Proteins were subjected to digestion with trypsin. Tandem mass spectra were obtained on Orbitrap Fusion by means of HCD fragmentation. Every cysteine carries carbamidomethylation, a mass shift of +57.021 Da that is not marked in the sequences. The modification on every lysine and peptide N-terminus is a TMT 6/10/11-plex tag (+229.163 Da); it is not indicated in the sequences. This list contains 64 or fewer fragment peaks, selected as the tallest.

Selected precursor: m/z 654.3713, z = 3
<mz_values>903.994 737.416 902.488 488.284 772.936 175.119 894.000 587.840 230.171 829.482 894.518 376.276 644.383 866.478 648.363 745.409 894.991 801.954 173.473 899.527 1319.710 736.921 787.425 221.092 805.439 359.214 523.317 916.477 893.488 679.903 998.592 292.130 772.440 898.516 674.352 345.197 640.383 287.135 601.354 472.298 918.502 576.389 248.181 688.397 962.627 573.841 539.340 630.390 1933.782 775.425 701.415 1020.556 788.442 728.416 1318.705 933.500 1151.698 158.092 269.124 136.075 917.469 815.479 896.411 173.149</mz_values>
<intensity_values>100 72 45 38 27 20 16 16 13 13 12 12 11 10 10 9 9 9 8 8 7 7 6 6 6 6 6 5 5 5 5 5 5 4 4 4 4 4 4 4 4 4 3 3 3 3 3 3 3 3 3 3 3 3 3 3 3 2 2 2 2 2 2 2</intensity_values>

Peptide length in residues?
Residues: 13.

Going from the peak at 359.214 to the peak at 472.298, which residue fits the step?
The match is leucine or isoleucine (L/I): gap 113.084, residue mass 113.084.

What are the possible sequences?
EISKEEIADALER [0.99]

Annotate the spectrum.
b9++ 737.416
y4 488.284
b10++ 772.936
y1 175.119
b12++ 894.000
b6++ 587.840
intact tag 230.171
b11++ 829.482
b7++ 644.383
prec-H2O+++ 648.363
y11++ 745.409
y12++ 801.954
y7 787.425
b1 359.214
b5++ 523.317
y8 916.477
b8++ 679.903
y6 674.352
y2-NH3 287.135
b2 472.298
b9-H2O++ 728.416
y1-NH3 158.092